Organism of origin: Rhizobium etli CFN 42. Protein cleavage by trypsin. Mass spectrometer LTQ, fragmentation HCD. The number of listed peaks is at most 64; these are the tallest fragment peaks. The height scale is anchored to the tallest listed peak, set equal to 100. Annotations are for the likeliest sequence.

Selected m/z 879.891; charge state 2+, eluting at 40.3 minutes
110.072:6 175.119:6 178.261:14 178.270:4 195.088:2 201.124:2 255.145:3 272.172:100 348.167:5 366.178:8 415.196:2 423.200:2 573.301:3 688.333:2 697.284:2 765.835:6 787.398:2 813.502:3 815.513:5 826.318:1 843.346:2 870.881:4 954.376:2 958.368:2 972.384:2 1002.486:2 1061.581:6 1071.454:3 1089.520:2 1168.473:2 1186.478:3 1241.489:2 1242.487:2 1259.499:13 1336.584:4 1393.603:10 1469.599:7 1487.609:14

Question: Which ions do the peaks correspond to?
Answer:
immonium H: 110.072
y1: 175.119
internal HG: 195.088
a2: 201.124
y2-NH3: 255.145
y2: 272.172
b3-H2O: 348.167
b3: 366.178
b4: 423.200
y5: 573.301
y6: 688.333
y14++: 765.835
y7: 787.398
b8-H2O: 826.318
precursor-H2O++: 870.881
b9-H2O: 954.376
b9: 972.384
y9: 1002.486
b10: 1071.454
y10: 1089.520
b11-H2O: 1168.473
b11: 1186.478
y12: 1336.584
y13: 1393.603
b14-H2O: 1469.599
b14: 1487.609

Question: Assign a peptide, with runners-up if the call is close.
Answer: EVHGSC[Carbamidomethyl]SSQVDSVDPR - 99%

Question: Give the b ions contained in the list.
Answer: b3, b4, b9, b10, b11 and b14.

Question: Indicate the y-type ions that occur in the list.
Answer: y1, y2, y5, y6, y7, y9, y10, y12, y13 and y14.

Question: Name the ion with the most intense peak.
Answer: Identity of m/z 272.172: y2 - the last 2 residues (PR), charge 1+.